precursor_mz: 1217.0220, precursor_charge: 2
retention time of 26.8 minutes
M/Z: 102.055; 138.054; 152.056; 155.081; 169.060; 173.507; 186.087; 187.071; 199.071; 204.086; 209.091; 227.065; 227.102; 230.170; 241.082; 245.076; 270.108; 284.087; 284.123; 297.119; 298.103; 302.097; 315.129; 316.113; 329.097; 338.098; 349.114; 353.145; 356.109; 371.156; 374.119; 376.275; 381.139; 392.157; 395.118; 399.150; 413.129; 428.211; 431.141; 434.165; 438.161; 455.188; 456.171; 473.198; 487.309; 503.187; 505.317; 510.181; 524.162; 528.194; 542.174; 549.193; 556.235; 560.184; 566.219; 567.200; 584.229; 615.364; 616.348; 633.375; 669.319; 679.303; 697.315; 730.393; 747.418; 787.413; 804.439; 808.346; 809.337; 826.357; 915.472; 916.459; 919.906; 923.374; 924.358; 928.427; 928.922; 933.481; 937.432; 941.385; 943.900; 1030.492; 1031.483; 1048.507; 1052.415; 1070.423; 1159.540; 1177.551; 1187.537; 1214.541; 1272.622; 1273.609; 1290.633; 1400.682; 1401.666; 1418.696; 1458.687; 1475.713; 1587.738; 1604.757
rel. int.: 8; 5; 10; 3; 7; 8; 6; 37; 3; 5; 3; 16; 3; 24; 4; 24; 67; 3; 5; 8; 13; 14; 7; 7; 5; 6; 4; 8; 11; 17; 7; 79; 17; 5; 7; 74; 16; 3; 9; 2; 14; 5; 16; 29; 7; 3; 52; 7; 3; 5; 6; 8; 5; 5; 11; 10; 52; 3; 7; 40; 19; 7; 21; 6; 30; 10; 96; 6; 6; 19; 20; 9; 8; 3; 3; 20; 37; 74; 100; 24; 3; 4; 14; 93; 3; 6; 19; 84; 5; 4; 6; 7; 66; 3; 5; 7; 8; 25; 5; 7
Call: EDEGEPGDEGQLEDEGNQEK(+229.16) (confidence 99%)
Monoisotopic mass: 2432.0302 Da; Matched intensity: 80%; Bonds covered: 16 of 19; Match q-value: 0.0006; Taxon: Homo sapiens; Precursor neutral mass: 2432.029 Da; Stretches of unproven order: E1-D2, P6-D8
Matched peaks:
y_15++ 937.432
y_5 804.439
y_7 1048.507
y_8 1177.551
y_1 376.275
EPGD internal 399.150
y_6 933.481
PGD internal 270.108
y_9 1290.633
y_2 505.317
PGDEGQ internal 584.229
y_3 633.375
y_15-NH3++ 928.922
EG internal 187.071
y_4 747.418
y_11 1475.713
intact tag 230.170
b_2 245.076
y_15-H2O++ 928.427
y_6-H2O 915.472
y_8-H2O 1159.540
PGDEG internal 456.171
b_2-H2O 227.065
b_4-H2O 413.129
DEG internal 302.097
y_7-NH3 1031.483
EGE-H2O internal 298.103
b_3-H2O 356.109
y_5-NH3 787.413
b_4 431.141
y_6-NH3 916.459
y_11-NH3 1458.687
EGQ-H2O internal 297.119
a_1 102.055
EGE internal 316.113
y_10 1418.696
y_3-NH3 616.348
EGQ internal 315.129
y_12 1604.757
y_9-NH3 1273.609
EG-H2O internal 169.060
y_2-H2O 487.309
b_3 374.119
b_5-H2O 542.174
GQ internal 186.087
y_4-NH3 730.393
y_9-H2O 1272.622
y_10-NH3 1401.666
GEP internal 284.123
b_5 560.184
y_12-NH3 1587.738
y_7-H2O 1030.492
y_3-H2O 615.364
PG internal 155.081
DEG-H2O internal 284.087
y_10-H2O 1400.682
EGQL internal 428.211
EP-H2O internal 209.091
EP internal 227.102

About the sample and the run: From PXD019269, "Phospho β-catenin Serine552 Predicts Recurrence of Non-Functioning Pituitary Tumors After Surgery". The biological material was derived from Homo sapiens. Conditions of this sample: material: pituitary tumour tissue; clinical group: non-functioning pituitary tumour; extract: TiO2 phosphopeptide enrichment; tmt channels: non-invasive/non-recurrent (126), invasive (127, 129), recurrent (130); fraction: bRPLC fraction 3. Proteolysis: trypsin. Peptides were fragmented with HCD and the spectra were recorded on LTQ Orbitrap.